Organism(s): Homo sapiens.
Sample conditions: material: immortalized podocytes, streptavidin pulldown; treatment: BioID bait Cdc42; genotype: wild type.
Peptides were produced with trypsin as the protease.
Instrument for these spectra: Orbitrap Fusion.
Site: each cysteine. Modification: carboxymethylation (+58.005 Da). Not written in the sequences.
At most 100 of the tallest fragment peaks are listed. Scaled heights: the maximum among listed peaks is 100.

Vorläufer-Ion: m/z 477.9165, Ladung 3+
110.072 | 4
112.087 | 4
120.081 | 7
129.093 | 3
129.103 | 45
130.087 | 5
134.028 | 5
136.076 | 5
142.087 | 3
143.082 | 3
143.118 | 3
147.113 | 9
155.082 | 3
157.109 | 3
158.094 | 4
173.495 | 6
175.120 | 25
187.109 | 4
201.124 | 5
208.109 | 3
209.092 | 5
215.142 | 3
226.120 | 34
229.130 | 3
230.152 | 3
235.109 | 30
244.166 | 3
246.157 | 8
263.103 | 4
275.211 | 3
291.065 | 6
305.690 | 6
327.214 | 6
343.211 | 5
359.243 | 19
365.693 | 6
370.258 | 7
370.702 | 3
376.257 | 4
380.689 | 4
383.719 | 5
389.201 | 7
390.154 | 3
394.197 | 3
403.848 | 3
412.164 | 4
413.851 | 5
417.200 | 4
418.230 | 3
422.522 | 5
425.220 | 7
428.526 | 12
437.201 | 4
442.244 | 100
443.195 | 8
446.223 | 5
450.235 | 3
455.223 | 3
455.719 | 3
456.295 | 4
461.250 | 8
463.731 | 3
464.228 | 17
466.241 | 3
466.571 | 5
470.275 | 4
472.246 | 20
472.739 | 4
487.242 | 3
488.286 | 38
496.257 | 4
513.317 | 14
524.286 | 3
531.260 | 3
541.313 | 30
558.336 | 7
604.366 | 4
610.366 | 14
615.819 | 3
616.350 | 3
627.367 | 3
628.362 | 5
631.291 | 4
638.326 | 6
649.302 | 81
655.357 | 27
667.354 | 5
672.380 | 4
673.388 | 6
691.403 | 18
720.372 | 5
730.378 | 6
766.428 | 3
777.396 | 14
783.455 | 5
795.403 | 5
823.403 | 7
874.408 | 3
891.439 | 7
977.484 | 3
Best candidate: RGLDVNKCEIAR (confidence 99%)
PTMs: only the fixed ones
Elemental formula: C58H102N20O20S
Monoisotopic mass: 1430.7300 Da
Mass error: -1.6 ppm
Share of listed intensity explained: 54%
Source protein: Coronin-1C (CORO1C, Q9ULV4)
Taxon: Homo sapiens
Fragment ions: 112.087 imm. R-NH3, 157.109 y1-H2O, 158.094 y1-NH3, 175.120 y1, 229.130 y2-NH3, 246.157 y2, 291.065 internal CE, 327.214 b3, 359.243 y3, 380.689 y6-NH3 2+, 383.719 b7-NH3 2+, 389.201 y6 2+, 425.220 b4-NH3, 442.244 b4, 446.223 y7 2+, 463.731 b8-H2O 2+, 464.228 b8-NH3 2+, 470.275 y4-H2O, 472.246 precursor-NH3 3+, 472.739 b8 2+, 487.242 y8-NH3 2+, 488.286 y4, 513.317 a5, 524.286 b5-NH3, 541.313 b5, 631.291 y5-H2O, 638.326 y11 2+, 649.302 y5, 655.357 b6, 766.428 b7-NH3, 777.396 y6, 783.455 b7, 874.408 y7-NH3, 891.439 y7